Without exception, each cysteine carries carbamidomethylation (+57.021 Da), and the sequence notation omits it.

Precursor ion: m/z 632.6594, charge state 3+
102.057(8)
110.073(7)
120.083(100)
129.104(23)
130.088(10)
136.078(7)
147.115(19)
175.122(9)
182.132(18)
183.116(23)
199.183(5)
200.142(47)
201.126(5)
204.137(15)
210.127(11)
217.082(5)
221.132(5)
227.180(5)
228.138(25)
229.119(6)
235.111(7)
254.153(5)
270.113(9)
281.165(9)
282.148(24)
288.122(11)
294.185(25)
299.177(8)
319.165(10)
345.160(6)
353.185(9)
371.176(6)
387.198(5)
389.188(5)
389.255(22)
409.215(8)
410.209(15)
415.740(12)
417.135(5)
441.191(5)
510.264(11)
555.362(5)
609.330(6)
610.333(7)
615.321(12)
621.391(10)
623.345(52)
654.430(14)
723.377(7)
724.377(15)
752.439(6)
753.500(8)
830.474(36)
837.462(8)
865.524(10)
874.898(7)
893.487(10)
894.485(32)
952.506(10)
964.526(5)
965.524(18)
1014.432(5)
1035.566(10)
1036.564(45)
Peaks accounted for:
* 147.115 = y1+ +K
* 441.191 = y3+ +M[Oxidation]M[Oxidation]
* 1014.432 = y8+
* 555.362 = b5+
* 654.430 = b6+ +V
* 753.500 = b7+ +V
* 129.104 = y1-H2O+
* 130.088 = y1-NH3+
* 865.524 = b8-NH3+
* 102.057 = immonium E
Proposed peptide: KLIEAVVETDEDLM[Oxidation]M[Oxidation]K
Confidence: 90%
PTMs: oxidation on M14 and oxidation on M15
Formula: C80H138N18O30S2
Share of listed intensity explained: 12%
Protein match: Elongation factor G (fusA, A0A2R7ZU98)
Position in protein: 214-229
Taxon: Carnobacterium divergens
Precursor neutral mass: 1894.956 Da
Probably mixed in: QVAAGLNVTDFK (2+), giving b2+ 228.138, y2+ 294.185, b3+ 299.177, y3+ 409.215, y4+ 510.264, y6+ 723.377, y8+ 893.487, y9+ 964.526, y10+ 1035.566

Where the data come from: Experimental condition: material: bacterial cells; medium: meat simulation medium; time: exponential growth phase. The proteins underwent trypsin digestion. Spectra were acquired by HCD fragmentation; the instrument was Q Exactive HF-X.